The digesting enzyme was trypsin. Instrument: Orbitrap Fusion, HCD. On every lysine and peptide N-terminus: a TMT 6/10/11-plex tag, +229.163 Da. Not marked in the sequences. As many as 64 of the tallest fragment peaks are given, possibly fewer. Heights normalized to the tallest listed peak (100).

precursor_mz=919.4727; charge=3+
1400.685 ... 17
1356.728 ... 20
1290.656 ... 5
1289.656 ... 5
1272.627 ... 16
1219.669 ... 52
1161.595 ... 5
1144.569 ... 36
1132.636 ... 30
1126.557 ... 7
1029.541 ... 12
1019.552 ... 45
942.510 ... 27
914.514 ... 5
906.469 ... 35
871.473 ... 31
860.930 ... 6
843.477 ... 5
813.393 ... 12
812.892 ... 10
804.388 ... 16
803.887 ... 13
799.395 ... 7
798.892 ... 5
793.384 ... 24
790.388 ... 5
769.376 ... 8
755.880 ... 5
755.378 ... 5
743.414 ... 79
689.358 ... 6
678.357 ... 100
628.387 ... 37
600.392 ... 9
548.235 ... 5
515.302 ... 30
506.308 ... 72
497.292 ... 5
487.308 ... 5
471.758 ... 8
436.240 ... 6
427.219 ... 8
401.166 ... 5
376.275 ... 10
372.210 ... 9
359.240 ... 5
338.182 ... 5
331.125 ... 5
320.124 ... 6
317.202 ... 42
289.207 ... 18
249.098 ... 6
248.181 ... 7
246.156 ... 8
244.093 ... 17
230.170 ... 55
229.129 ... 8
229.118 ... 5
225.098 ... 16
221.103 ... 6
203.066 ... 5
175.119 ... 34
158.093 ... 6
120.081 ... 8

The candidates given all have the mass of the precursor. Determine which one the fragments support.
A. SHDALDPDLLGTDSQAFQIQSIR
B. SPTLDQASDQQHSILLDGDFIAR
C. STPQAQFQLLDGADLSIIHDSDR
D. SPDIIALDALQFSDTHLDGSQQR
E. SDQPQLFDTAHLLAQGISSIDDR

Best fit: B
Matched b and y ions: 3 for A, 23 for B, 3 for C, 2 for D and 2 for E.

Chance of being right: 99%
Assignments:
120.081 → Imm-F
158.093 → y1-NH3
175.119 → y1
203.066 → internal SD
225.098 → internal HS
229.118 → internal LD
229.129 → y2-NH3
230.170 → tag ion
244.093 → internal DQ
246.156 → y2
289.207 → a1
317.202 → b1
320.124 → internal GDF
331.125 → internal SDQ
338.182 → internal HSI
359.240 → y3
401.166 → internal LDGD
427.219 → internal PTLD
487.308 → a3
497.292 → b3-H2O
506.308 → y4
515.302 → b3
600.392 → a4
628.387 → b4
678.357 → y6
743.414 → b5
769.376 → b12++
793.384 → y7
803.887 → b13-H2O++
804.388 → b13-H2O++ iso1
812.892 → b13++
813.393 → b13++ iso1
843.477 → a6
871.473 → b6
906.469 → y8
914.514 → a7
942.510 → b7
1019.552 → y9
1029.541 → b8
1126.557 → b9-H2O
1132.636 → y10
1144.569 → b9
1219.669 → y11
1272.627 → b10
1356.728 → y12
1400.685 → b11